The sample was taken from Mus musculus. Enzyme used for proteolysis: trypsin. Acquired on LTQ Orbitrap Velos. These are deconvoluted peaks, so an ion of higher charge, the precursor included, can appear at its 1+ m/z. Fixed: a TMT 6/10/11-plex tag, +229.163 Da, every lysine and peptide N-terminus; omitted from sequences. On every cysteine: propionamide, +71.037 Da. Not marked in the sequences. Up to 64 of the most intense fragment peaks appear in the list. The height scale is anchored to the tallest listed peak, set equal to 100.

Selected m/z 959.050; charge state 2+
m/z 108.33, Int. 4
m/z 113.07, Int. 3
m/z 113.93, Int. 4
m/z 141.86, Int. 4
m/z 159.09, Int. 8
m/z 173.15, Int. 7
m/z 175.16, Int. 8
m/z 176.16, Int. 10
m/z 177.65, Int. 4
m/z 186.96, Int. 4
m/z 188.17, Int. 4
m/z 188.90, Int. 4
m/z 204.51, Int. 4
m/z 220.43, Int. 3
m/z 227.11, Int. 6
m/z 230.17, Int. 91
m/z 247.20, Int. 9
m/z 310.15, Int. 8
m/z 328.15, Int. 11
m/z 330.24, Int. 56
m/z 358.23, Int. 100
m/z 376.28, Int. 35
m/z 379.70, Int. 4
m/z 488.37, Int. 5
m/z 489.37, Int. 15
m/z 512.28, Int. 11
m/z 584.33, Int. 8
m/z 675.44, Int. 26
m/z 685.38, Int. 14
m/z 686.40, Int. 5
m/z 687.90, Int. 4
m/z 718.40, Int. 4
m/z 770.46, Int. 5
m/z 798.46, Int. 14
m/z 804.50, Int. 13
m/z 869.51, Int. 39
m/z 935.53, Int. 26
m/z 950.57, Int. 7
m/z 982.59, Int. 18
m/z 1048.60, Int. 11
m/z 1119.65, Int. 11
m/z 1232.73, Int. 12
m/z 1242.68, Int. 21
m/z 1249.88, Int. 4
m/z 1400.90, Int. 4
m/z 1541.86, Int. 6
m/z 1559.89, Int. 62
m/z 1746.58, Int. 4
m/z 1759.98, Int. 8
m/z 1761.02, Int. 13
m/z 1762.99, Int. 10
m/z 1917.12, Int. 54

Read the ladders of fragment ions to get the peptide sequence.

Precursor: m/z 959.050; charge: 2+; neutral mass: 1916.085 Da.

We read the y series from the C-terminus, starting from water plus a proton (19.018):
y1 376.28: +357.26 = K(+229.16)
y2 489.37: +113.09 = L/I
y3 675.44: +186.07 = W
y4 804.50: +129.06 = E
y5 935.53: +131.03 = M
y6 1048.60: +113.07 = L/I
y7 1119.65: +71.05 = A
y8 1232.73: +113.08 = L/I
y ion 1559.89: +327.16 = a gap that this step does not resolve
From the final y ion to the whole peptide (MH+): 357.20 = Q with the terminal +229.16

b-ion ladder, read starting at the N-terminus, from a single proton (1.007):
b1 358.23: +357.22 = Q with the terminal +229.16
b3 584.33: +226.10 = a gap that could be E + P
b4 685.38: +101.05 = T
b5 798.46: +113.08 = L/I
b6 869.51: +71.05 = A
b7 982.59: +113.08 = L/I
b9 1242.68: +260.09 = a gap that could be E + M
End of the b ladder to MH+ - H2O: 656.40 = a gap that this step does not resolve

So far the sequence reads Q(226.10 Da)TLALMEWLK, with masses in place of the unread parts. L = Leu or Ile.

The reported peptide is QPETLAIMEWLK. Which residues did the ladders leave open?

226.10 Da is PE, whose residues add up to 226.095.
Whole peptide: calculated 1916.085 Da, measured 1916.085.

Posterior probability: 99%
Identified fragments: {"b1": 358.23, "intact tag": 230.17, "y11": 1559.89, "a1": 330.24, "precursor": 1917.12, "b6": 869.51, "y1": 376.28, "y5": 935.53, "y3": 675.44, "b9": 1242.68, "b7": 982.59, "y2": 489.37, "b5": 798.46, "b4": 685.38, "y4": 804.50, "y8": 1232.73, "y6": 1048.60, "internal PETLA": 512.28, "y7": 1119.65, "internal PET": 328.15, "internal PET-H2O": 310.15, "immonium W": 159.09, "b3": 584.33, "y11-H2O": 1541.86}